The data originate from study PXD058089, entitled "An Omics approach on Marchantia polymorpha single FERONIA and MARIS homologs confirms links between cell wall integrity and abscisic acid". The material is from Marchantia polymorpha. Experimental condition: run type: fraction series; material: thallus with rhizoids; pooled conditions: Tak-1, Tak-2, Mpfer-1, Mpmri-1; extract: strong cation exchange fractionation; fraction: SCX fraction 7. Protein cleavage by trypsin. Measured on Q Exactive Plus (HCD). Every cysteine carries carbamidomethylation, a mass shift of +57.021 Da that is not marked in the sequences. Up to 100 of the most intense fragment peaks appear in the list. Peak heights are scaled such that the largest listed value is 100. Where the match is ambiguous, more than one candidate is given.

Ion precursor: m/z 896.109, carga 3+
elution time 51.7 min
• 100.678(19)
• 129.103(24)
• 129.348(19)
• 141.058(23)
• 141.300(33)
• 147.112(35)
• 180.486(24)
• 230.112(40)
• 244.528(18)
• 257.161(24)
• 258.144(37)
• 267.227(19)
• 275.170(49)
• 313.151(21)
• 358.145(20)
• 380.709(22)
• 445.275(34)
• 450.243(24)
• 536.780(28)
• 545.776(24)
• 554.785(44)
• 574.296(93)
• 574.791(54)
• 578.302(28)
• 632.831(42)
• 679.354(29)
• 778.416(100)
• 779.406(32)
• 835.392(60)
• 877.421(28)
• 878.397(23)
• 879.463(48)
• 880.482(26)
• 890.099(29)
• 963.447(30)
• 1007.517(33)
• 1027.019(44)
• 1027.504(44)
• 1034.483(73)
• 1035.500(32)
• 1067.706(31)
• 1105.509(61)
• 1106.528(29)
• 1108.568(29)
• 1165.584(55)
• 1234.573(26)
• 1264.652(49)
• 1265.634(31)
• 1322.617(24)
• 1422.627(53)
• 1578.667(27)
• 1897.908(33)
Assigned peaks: 778.416 = b7, 574.296 = b11-18^2, 1034.483 = y9, 1105.509 = y10, 835.392 = y7, 1165.584 = b11, 574.791 = b11-17^2, 1422.627 = y13, 1264.652 = b12, 275.170 = y2, 879.463 = b8, 554.785 = b10^2, 632.831 = b12^2, 230.112 = int QT, 258.144 = y2-17, 147.112 = y1, 445.275 = y4, 1007.517 = b9, 963.447 = y8, 890.099 = p-18^3, 1108.568 = b10, 679.354 = b6, 578.302 = b5, 1234.573 = y11, 545.776 = b10-18^2, 129.103 = y1-18, 257.161 = y2-18, 450.243 = b4, 380.709 = b7-18^2
Interpretation: HALQQTVTQTGVSTEAAQNM(+15.99)EGIQK
Est. probability: 99%
Mods: oxidation on M20
Formula: C110H184N34O42S
Cleavages seen: 17 of 24
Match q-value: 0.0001